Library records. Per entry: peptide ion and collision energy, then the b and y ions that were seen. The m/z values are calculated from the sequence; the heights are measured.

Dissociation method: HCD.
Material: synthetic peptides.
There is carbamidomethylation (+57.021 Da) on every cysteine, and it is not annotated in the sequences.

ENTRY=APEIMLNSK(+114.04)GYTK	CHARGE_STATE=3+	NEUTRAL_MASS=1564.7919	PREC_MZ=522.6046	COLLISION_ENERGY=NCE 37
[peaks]
1155.583=14% (y9)
1098.561=4% (b9)
1024.542=23% (y8)
911.458=38% (y7)
797.415=42% (y6)
710.383=29% (y5)
655.348=6% (b6)
578.295=6% (y9(2+))
542.264=15% (b5)
512.775=3% (y8(2+))
468.245=100% (y4)
411.224=35% (y3)
399.211=7% (y6(2+))
355.695=3% (y5(2+))
298.140=29% (b3)
248.160=43% (y2)
169.097=22% (b2)
147.113=55% (y1)
END

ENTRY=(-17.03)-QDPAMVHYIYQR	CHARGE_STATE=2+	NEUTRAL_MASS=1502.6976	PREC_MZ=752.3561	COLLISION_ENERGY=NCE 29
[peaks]
1329.593=2% (b11)
1201.535=3% (b10)
1180.593=3% (y9)
1109.556=8% (y8)
1038.471=7% (b9)
978.516=31% (y7)
925.387=9% (b8)
879.447=86% (y6)
762.324=19% (b7)
742.388=56% (y5)
639.327=100% (y10(2+))
625.265=8% (b6)
590.800=5% (y9(2+))
579.325=25% (y4)
555.282=14% (y8(2+))
526.197=29% (b5)
489.761=11% (y7(2+))
466.241=25% (y3)
440.227=34% (y6(2+))
395.156=90% (b4)
324.119=26% (b3)
303.178=6% (y2)
175.119=14% (y1)
END

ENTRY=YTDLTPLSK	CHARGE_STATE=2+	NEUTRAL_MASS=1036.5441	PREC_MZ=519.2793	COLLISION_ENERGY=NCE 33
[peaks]
874.488=42% (y8)
773.440=67% (y7)
658.413=21% (y6)
545.329=27% (y5)
444.282=100% (y4)
380.145=8% (b3)
347.229=5% (y3)
265.118=15% (b2)
234.145=24% (y2)
147.113=23% (y1)
END

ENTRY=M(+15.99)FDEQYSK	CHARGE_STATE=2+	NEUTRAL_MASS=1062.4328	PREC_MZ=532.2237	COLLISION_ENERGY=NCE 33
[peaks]
916.405=36% (y7)
769.336=100% (y6)
667.239=5% (b5)
654.309=46% (y5)
539.181=7% (b4)
525.267=24% (y4)
458.706=2% (y7(2+))
410.138=14% (b3)
397.208=65% (y3)
295.111=23% (b2)
234.145=80% (y2)
147.113=45% (y1)
END

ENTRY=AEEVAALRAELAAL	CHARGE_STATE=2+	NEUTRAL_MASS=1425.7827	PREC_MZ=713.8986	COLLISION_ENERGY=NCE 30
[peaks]
1295.695=16% (b13)
1226.710=16% (y12)
1224.658=59% (b12)
1153.621=42% (b11)
1097.668=25% (y11)
1040.537=60% (b10)
998.599=74% (y10)
927.562=44% (y9)
911.495=9% (b9)
856.525=23% (y8)
840.457=22% (b8)
743.441=21% (y7)
684.356=5% (b7)
648.351=3% (b13(2+))
612.833=11% (b12(2+))
577.314=30% (b11(2+))
571.272=11% (b6)
520.772=29% (b10(2+))
500.235=15% (b5)
456.251=8% (b9(2+))
429.198=26% (b4)
420.732=5% (b8(2+))
387.260=6% (y4)
330.130=93% (b3)
274.176=11% (y3)
203.139=80% (y2)
201.087=100% (b2)
132.102=41% (y1)
END